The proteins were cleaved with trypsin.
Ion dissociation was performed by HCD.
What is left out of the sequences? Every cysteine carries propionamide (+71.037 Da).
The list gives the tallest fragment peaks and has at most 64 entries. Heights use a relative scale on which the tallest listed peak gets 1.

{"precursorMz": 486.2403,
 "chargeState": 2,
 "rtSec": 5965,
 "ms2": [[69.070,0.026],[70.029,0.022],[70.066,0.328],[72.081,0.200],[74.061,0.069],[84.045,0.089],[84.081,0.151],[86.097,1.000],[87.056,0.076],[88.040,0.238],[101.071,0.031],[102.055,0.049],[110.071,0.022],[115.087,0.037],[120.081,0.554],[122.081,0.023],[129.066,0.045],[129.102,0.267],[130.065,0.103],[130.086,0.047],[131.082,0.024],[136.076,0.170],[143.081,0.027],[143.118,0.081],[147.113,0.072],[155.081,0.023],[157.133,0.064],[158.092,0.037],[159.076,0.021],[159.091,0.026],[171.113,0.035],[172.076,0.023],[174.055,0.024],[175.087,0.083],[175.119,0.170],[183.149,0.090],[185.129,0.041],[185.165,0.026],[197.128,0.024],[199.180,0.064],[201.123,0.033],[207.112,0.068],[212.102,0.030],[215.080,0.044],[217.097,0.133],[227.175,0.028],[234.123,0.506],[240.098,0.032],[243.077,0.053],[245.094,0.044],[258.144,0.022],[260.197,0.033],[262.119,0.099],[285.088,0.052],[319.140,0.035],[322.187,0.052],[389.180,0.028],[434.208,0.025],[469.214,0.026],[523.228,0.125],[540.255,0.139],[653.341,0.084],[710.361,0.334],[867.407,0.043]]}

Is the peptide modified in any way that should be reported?
Yes. Reportable: dioxidation on W5.

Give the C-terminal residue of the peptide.
R (arginine).

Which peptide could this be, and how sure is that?
- NFGIW(+31.99)FR (0.90)

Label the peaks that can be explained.
86.097 is imm L/I, 87.056 is a1+, 120.081 is imm F, 143.118 is GI-CO internal, 158.092 is y1-NH3+, 159.091 is imm W, 171.113 is GI internal, 175.119 is y1+, 234.123 is a2+, 245.094 is b2-NH3+, 262.119 is b2+, 319.140 is b3+, 322.187 is y2+, 389.180 is GIW(+31.99) internal, 523.228 is y3-NH3+, 540.255 is y3+, 653.341 is y4+, 710.361 is y5+

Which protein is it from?
Large ribosomal subunit protein eL20 domain-containing protein (PANT1444_LOCUS13721, A0A7S0HMV8, Phaeocystis antarctica), residues 99 to 105.

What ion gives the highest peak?
m/z 86.097 represents imm L/I, namely the immonium ion of leucine or isoleucine.

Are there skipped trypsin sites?
Zero missed sites.

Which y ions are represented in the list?
y1, y2, y3, y4 and y5.